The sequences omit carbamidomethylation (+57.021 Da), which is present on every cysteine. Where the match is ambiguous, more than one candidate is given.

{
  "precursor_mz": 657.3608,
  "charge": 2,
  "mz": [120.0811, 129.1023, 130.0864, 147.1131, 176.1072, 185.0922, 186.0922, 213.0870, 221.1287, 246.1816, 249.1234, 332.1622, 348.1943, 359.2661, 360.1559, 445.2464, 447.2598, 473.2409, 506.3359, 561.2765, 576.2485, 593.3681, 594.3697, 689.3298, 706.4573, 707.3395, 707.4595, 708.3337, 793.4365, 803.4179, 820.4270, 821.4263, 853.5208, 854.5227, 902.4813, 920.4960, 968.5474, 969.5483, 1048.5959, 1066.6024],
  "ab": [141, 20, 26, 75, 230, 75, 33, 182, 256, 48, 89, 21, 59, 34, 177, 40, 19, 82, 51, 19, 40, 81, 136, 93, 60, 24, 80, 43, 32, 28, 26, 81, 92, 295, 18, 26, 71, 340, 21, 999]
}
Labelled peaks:
y1+ 147.1131
y2+ 246.1816
y3+ 359.2661
y4+ 506.3359
y5+ 593.3681
y6+ 706.4573
y7+ 853.5208
y8+ 968.5474
b2+ 249.1234
y1-H2O+ 129.1023
y1-NH3+ 130.0864
a2+ 221.1287
internal FIS 348.1943
internal PDF 360.1559
internal SFLV 447.2598
internal PDFI 473.2409
internal PDFISF 707.3395
immonium F 120.0811
Plausible peptides:
1) FTPDFISFLVK (0.99)
Modified residues: none | Formula: C66H96N12O16 | Explained intensity: 33% | Backbone bonds with an ion: 9 of 10 | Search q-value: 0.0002 | Species: Trichoplusia ni

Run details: The study's record names Spodoptera frugiperda and Trichoplusia ni. Experimental condition: strain: High Five; material: cells; extract: tryptic peptides, high pH reversed-phase prefractionated; method: MaxQuant Andromeda peak list, HCD FTMS. The digestion used trypsin. The software merged each recognised isotope cluster into one peak at charge 1.